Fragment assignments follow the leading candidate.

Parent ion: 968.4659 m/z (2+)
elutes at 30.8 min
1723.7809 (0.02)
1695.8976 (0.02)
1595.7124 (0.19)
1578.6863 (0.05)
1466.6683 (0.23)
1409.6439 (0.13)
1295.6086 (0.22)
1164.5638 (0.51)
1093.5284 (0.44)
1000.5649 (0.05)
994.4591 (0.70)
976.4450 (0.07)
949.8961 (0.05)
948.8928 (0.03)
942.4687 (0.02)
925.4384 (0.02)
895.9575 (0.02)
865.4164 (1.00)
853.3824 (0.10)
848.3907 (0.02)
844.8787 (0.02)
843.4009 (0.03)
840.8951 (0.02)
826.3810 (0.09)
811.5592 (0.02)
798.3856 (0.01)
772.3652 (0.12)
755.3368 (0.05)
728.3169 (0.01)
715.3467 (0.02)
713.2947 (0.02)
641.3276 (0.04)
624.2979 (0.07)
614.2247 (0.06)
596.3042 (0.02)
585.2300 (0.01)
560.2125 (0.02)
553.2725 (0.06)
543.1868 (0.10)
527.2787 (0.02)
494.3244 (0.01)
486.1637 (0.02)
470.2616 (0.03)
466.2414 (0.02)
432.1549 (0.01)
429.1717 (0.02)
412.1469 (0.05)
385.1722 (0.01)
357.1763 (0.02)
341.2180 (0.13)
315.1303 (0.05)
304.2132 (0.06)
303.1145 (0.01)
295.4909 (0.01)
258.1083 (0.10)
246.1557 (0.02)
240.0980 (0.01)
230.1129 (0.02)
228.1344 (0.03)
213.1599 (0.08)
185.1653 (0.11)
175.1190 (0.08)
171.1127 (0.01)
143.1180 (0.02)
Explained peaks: 175.12 y1 | 246.16 y2 | 466.24 y4 | 553.27 y5 | 865.42 y8 | 994.46 y9 | 1093.53 y10 | 1164.56 y11 | 1295.61 y12 | 1409.64 y13 | 1466.67 y14 | 1595.71 y15 | 1723.78 y16 | 213.16 b2 | 341.22 b3 | 470.26 b4 | 527.28 b5 | 641.33 b6 | 772.37 b7 | 843.40 b8 | 942.47 b9 | 848.39 y8-NH3 | 976.45 y9-H2O | 1578.69 y15-NH3 | 853.38 y16-H2O²⁺ | 624.30 b6-NH3 | 755.34 b7-NH3 | 826.38 b8-NH3 | 925.44 b9-NH3 | 185.17 a2 | 143.12 internal-AV-CO | 171.11 internal-AV | 228.13 internal-VQ | 230.11 internal-QE-CO | 240.10 internal-QE-H2O | 258.11 internal-QE | 303.11 internal-GNM | 315.13 internal-QEG | 357.18 internal-VQE | 429.17 internal-QEGN | 432.15 internal-EGNM
Suggested sequence: IVQEGNMAVEPSQSGYAR
Est. probability: 0.99
Other possibilities: n/a
Modifications: none; Theoretical neutral mass: 1934.9156 Da; Error: +0.8 ppm; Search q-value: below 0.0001; Source protein: Type VI secretion system contractile sheath large subunit (tssC, Q0JYF9); Species: Cupriavidus necator

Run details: Sample origin: Cupriavidus necator H16. Recorded for this sample: strain: H16 (DSM 428); genome: GCA_000009285.2; material: whole cells; setting: chemostat steady state; medium: minimal medium, ammonium limitation (fructose carbon source); dilution rate: 0.20 per hour. The digest was prepared with trypsin. Fragmentation was carried out by HCD, with Q Exactive HF as the instrument.